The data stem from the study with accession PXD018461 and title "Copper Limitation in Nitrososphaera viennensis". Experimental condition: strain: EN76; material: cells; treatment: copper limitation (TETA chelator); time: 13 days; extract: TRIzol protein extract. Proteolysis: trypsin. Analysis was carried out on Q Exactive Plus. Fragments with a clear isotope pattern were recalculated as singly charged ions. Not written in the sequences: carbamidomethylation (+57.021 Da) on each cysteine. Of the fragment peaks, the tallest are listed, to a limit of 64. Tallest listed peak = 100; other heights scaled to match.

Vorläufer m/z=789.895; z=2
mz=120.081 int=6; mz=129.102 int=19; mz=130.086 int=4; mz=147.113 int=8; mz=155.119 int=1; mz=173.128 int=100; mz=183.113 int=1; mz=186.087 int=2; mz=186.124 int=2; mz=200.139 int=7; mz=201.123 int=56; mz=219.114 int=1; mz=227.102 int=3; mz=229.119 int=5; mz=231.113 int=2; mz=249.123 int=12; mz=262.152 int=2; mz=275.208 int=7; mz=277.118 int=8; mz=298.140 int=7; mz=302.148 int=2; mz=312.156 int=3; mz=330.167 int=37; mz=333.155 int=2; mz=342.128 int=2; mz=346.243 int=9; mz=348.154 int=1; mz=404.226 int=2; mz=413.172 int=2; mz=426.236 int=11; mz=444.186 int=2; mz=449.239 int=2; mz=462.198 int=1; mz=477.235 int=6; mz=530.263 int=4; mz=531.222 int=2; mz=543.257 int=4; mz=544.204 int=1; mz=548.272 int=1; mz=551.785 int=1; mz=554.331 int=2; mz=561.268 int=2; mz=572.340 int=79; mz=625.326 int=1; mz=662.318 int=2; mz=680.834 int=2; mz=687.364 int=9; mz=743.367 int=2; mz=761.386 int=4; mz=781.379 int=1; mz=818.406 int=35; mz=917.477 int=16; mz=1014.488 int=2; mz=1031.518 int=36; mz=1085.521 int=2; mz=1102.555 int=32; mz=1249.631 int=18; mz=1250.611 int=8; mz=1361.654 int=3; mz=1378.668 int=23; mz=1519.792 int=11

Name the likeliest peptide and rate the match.
  TVEFANVMDPEAKK, probability 99%

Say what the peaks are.
120.081 F immonium; 129.102 y1-H2O; 130.086 y1-NH3; 147.113 y1; 173.128 a2; 183.113 b2-H2O; 186.087 internal AN; 200.139 internal AK; 201.123 b2; 219.114 internal FA; 227.102 internal PE; 229.119 internal VE; 249.123 internal EF-CO; 275.208 y2; 277.118 internal EF; 298.140 internal PEA; 312.156 b3-H2O; 330.167 b3; 333.155 internal FAN; 342.128 internal DPE; 346.243 y3; 348.154 internal EFA; 426.236 internal PEAK; 449.239 a4; 462.198 internal EFAN; 477.235 b4; 530.263 b5-H2O; 548.272 b5; 551.785 y10++; 554.331 y5-H2O; 572.340 y5; 662.318 b6; 680.834 y12-H2O++; 687.364 y6; 743.367 b7-H2O; 761.386 b7; 781.379 prec-NH3++; 818.406 y7; 917.477 y8; 1014.488 y9-NH3; 1031.518 y9; 1085.521 y10-NH3; 1102.555 y10; 1249.631 y11; 1361.654 y12-NH3; 1378.668 y12